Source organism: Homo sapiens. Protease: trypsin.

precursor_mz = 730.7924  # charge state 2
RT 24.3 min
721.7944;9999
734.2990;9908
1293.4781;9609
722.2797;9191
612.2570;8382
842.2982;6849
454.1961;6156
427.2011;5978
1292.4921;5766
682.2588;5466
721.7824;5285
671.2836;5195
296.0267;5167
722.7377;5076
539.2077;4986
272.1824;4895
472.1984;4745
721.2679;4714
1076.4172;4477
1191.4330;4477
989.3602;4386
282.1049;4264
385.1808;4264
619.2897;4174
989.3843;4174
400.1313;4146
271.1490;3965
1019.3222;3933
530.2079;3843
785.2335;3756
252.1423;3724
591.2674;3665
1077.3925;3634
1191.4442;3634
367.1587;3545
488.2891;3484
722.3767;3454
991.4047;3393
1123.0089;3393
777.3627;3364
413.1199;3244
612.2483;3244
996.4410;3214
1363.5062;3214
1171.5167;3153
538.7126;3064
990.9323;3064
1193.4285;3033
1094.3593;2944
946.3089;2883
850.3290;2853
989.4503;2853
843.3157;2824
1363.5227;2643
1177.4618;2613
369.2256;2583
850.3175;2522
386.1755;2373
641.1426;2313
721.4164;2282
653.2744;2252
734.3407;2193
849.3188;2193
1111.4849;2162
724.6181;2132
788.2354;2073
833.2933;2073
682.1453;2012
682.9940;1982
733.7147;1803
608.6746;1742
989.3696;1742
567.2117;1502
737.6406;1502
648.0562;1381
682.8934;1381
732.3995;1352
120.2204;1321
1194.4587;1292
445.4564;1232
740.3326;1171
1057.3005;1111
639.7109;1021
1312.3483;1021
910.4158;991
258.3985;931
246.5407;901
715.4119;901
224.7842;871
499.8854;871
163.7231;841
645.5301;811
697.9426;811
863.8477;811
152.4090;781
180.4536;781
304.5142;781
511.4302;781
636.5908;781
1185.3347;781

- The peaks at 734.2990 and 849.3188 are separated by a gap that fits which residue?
  The gap equals 115.0198 and corresponds to aspartate (D), which has a residue mass of 115.0269.

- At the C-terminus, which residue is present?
  R, arginine.

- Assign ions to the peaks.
  734.2990 [b7]; 722.2797 [p-NH3^2]; 612.2570 [y4]; 842.2982 [y6]; 454.1961 [b5-H2O]; 1292.4921 [y10]; 682.2588 [y11^2]; 721.7824 [p-H2O^2]; 472.1984 [b5]; 1076.4172 [y8]; 1191.4330 [y9]; 367.1587 [b4-H2O]; 538.7126 [y8^2]; 1363.5227 [y11]; 369.2256 [y3]; 849.3188 [b8]; 989.3696 [y7]

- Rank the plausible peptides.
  {"PATDSFDDY(+79.97)PPR": "99%"}

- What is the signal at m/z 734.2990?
  It is b7 at m/z 734.2990: the first 7 residues (PATDSFD), charge 1+.

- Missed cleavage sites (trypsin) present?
  No missed sites.